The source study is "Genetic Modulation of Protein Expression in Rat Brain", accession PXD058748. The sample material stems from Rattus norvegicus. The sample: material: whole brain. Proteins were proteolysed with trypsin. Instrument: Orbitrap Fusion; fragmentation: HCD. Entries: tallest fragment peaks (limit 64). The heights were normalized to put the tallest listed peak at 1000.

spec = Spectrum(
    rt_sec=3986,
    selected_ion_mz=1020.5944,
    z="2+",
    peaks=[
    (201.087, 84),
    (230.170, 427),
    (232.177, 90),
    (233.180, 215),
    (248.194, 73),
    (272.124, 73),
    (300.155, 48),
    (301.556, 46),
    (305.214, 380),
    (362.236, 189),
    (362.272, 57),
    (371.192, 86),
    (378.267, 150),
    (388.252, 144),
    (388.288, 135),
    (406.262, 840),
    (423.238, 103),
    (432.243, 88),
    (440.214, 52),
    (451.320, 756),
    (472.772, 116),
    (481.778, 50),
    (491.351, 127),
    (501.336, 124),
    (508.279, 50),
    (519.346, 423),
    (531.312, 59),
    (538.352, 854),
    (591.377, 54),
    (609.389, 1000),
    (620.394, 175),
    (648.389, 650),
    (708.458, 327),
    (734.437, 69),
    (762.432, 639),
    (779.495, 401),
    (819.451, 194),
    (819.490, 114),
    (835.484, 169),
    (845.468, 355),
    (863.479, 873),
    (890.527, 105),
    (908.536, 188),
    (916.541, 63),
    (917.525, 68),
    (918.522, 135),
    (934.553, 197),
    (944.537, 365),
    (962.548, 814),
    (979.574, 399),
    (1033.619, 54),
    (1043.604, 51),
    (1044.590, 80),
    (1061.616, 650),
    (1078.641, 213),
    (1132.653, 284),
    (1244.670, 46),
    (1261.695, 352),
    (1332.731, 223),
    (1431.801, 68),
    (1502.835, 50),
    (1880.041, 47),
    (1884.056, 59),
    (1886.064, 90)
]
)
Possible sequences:
  [TMTpro]-TLENTVVAEAVASK[TMTpro]	99%
Formula: C77[13C]14H156N18[15N]4O29
Share of listed intensity explained: 83%
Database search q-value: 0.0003
Observed mass: 2039.174 Da
Order not fixed by the main ion series: none
Peak assignments:
* 451.320 = y(1)+
* 538.352 = y(2)+
* 609.389 = y(3)+
* 708.458 = y(4)+
* 779.495 = y(5)+
* 908.536 = y(6)+
* 979.574 = y(7)+
* 1078.641 = y(8)+
* 406.262 = b(1)+
* 519.346 = b(2)+
* 648.389 = b(3)+
* 762.432 = b(4)+
* 863.479 = b(5)+
* 962.548 = b(6)+
* 1061.616 = b(7)+
* 1132.653 = b(8)+
* 1261.695 = b(9)+
* 1332.731 = b(10)+
* 1431.801 = b(11)+
* 1502.835 = b(12)+
* 591.377 = y(3)-H2O+
* 890.527 = y(6)-H2O+
* 481.778 = y(7)-NH3++
* 531.312 = y(8)-NH3++
* 501.336 = b(2)-H2O+
* 845.468 = b(5)-H2O+
* 944.537 = b(6)-H2O+
* 1043.604 = b(7)-H2O+
* 1044.590 = b(7)-NH3+
* 1244.670 = b(9)-NH3+
* 378.267 = a(1)+
* 491.351 = a(2)+
* 620.394 = a(3)+
* 734.437 = a(4)+
* 835.484 = a(5)+
* 934.553 = a(6)+
* 1033.619 = a(7)+
* 201.087 = int(AE)
* 272.124 = int(AEA)
* 300.155 = int(VAE)
* 371.192 = int(VAEA)
* 305.214 = intact tag